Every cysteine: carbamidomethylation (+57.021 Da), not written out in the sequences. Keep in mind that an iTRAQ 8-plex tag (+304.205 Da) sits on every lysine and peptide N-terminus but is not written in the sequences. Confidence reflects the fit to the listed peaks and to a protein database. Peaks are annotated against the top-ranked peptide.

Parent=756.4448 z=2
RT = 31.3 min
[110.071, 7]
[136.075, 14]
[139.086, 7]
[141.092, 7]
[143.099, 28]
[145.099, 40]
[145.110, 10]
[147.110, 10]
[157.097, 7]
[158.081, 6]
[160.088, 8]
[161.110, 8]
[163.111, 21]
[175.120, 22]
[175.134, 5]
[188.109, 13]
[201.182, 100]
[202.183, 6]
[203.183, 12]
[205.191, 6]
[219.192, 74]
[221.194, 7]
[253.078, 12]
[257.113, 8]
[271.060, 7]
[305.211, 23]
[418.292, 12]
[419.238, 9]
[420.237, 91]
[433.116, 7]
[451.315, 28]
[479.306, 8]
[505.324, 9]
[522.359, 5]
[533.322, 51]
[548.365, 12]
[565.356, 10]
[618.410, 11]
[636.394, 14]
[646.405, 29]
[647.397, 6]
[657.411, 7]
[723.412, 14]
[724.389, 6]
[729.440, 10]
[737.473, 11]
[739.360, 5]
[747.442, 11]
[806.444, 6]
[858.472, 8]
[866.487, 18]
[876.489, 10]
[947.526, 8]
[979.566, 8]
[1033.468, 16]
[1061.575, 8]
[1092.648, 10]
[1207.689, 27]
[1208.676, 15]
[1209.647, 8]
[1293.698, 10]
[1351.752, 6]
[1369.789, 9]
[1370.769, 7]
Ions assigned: 451.315 y1, 565.356 y2, 636.394 y3, 866.487 y5, 979.566 y6, 1092.648 y7, 420.237 b1, 533.322 b2, 646.405 b3, 747.442 b4, 876.489 b5, 947.526 b6, 1061.575 b7, 729.440 b4-H2O, 858.472 b5-H2O, 505.324 a2, 618.410 a3, 305.211 cleaved tag
Proposed sequence: DLITEANK [very strong]
Molecular formula: C52[13C]14H114N16[15N]2O21 | Calculated mass: 1510.8816 Da | Precursor mass error: -4.4 ppm | Bond coverage: 7 of 7 | Protein match: Cysteine--tRNA ligase, cytoplasmic (C7M84_014394, A0A3R7QHD6) | Protein's organism: Penaeus vannamei | Precursor neutral mass: 1510.875 Da

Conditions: The sample under study is from Penaeus vannamei. Sample conditions: material: hepatopancreas; treatment: white spot syndrome virus infection; time: 12 h post infection. Digested with trypsin. The measurements were made on Q Exactive HF.